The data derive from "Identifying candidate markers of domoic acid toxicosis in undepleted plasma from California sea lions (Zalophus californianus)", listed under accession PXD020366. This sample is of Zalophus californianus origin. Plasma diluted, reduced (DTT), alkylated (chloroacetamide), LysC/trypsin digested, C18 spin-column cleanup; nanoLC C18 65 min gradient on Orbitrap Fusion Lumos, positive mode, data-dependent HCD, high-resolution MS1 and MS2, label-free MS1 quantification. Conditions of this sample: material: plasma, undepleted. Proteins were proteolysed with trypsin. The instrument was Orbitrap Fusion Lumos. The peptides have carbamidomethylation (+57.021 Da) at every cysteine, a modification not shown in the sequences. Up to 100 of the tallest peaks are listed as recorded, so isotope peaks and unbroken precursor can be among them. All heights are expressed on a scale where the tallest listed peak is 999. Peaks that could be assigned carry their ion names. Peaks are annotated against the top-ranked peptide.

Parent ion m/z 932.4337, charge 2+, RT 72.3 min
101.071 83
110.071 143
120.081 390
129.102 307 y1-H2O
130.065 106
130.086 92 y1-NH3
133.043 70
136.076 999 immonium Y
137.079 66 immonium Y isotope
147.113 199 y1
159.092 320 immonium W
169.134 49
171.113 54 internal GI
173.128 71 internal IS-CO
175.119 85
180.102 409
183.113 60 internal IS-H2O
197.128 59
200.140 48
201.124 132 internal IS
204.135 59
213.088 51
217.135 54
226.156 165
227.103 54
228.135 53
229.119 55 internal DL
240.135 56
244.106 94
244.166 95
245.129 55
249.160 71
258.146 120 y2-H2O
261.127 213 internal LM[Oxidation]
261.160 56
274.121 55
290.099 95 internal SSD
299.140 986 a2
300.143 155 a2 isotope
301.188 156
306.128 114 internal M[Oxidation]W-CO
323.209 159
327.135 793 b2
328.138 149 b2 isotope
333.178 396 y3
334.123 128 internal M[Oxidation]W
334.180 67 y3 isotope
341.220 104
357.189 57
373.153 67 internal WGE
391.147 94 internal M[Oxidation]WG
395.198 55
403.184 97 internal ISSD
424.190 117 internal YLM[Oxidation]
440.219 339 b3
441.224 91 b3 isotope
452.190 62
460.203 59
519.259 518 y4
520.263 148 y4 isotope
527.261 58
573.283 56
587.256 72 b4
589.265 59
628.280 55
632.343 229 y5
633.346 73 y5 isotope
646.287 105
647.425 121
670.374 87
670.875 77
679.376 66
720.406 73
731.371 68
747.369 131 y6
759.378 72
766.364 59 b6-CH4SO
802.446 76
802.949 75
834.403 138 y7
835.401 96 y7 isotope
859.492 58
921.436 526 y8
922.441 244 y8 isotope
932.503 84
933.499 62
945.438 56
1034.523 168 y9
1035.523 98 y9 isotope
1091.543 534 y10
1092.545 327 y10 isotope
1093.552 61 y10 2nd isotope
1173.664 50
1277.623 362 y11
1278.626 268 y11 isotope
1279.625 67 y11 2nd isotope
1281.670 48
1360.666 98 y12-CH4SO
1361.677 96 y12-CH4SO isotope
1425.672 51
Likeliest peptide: YYLM[Oxidation]WGISSDLWGEK
How sure: 0.99
Mods: oxidation on M4 | Chemical formula: C88H122N18O25S | Monoisotopic mass: 1862.8549 Da | Share of listed intensity explained: 71% | Bonds covered: 12 of 14 | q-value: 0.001 | Taxon: Zalophus californianus | Precursor neutral mass: 1862.853 Da | Residues whose order the peaks leave open: G13-E14